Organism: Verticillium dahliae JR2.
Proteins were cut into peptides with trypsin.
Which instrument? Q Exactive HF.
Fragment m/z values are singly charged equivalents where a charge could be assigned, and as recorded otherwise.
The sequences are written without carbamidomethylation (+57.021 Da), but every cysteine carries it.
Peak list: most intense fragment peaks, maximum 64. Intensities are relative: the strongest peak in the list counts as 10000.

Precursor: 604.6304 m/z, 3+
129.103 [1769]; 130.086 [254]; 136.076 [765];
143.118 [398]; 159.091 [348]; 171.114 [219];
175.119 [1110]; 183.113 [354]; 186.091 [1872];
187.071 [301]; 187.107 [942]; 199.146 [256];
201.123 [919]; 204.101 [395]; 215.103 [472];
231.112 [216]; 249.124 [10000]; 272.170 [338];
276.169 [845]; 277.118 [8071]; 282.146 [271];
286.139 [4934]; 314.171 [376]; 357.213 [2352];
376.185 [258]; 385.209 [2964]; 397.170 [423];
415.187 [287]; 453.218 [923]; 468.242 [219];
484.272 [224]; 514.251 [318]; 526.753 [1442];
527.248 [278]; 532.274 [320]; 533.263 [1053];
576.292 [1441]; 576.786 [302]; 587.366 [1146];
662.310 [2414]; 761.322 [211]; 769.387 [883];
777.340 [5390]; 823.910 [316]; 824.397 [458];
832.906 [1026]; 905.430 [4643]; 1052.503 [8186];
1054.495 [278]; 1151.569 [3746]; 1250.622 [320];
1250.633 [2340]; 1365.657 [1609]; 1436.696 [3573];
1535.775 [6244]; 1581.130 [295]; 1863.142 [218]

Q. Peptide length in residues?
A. Residues: 15.

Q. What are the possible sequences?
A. FEVADVVFKDETQER
Match probability: 99%
Other possibilities: none found

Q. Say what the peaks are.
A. 249.124 [a2], 1052.503 [y8], 277.118 [b2], 1535.775 [y13], 777.340 [y6], 286.139 [int VAD], 905.430 [y7], 1151.569 [y9], 1436.696 [y12], 385.209 [int VADV], 662.310 [y5], 1250.633 [y10], 1365.657 [y11], 526.753 [y8(2+)], 576.292 [y9(2+)], 175.119 [y1], 533.263 [y4], 832.906 [y14(2+)], 187.107 [int DV-CO], 453.218 [y7(2+)], 276.169 [int FK], 215.103 [int DV], 824.397 [y14-NH3(2+)], 143.118 [int VA-CO], 314.171 [int DVV], 823.910 [y14-H2O(2+)], 187.071 [int AD], 415.187 [y3-NH3], 376.185 [b3], 199.146 [int VV], 171.114 [int VA]

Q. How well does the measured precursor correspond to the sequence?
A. A theoretical m/z of 604.6319 puts the error at -2.4 ppm.

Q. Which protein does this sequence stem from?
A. Phenylalanine--tRNA ligase beta subunit (BJF96_g4545, A0A2J8E414), residues 472 to 486.

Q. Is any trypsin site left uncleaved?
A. Cleavage was missed after K9, for a total of 1.